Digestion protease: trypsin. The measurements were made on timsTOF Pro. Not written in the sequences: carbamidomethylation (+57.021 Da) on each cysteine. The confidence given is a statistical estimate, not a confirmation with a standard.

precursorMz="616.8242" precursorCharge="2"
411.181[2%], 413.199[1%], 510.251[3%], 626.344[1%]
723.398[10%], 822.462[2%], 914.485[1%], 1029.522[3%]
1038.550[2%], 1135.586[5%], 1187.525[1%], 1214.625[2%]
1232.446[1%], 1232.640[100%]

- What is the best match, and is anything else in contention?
  PPTDVPPPLDGK
Est. probability: 99%

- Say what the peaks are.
  1232.640 parent, 723.398 y7, 1135.586 y11, 1029.522 b10, 510.251 b5, 411.181 b4, 1038.550 y10, 822.462 y8, 626.344 y6, 413.199 int. PTDV, 914.485 b9

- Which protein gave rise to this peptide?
  ATP-dependent 6-phosphofructokinase (PDIGIT_LOCUS13410, A0A9W4XTN0), residues 2 to 13.